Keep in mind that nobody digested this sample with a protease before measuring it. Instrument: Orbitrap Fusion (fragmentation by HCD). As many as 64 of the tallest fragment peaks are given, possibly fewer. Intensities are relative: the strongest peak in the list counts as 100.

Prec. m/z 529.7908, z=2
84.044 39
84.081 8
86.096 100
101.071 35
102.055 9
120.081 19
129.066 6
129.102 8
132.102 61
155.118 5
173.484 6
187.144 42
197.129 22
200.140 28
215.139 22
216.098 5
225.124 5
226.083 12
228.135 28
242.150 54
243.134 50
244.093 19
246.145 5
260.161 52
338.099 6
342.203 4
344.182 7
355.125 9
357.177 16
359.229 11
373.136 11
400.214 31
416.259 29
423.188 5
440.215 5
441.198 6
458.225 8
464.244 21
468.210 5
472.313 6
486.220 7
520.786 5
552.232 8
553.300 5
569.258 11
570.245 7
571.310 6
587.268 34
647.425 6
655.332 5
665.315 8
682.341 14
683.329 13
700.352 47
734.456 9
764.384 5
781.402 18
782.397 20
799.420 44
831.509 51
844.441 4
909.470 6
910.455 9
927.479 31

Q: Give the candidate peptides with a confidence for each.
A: TLENELVQL (firm)

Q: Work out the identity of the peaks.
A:
132.102 y1
260.161 y2
359.229 y3
472.313 y4
844.441 y7
215.139 b2
344.182 b3
458.225 b4
587.268 b5
700.352 b6
799.420 b7
927.479 b8
242.150 y2-H2O
243.134 y2-NH3
342.203 y3-NH3
197.129 b2-H2O
440.215 b4-H2O
441.198 b4-NH3
569.258 b5-H2O
570.245 b5-NH3
682.341 b6-H2O
683.329 b6-NH3
781.402 b7-H2O
782.397 b7-NH3
909.470 b8-H2O
910.455 b8-NH3
187.144 a2
520.786 parent-H2O++
200.140 internal-VQ-CO
216.098 internal-EN-CO
226.083 internal-EN-H2O
228.135 internal-VQ
244.093 internal-EN
355.125 internal-ENE-H2O
357.177 internal-LEN
373.136 internal-ENE
486.220 internal-LENE
84.044 immonium E-H2O
86.096 immonium L/I
101.071 immonium Q
102.055 immonium E

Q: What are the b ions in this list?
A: b2, b3, b4, b5, b6, b7 and b8.

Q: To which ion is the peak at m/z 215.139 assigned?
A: Assignment for m/z 215.139: b2, i.e. the first 2 residues (TL), charge 1+.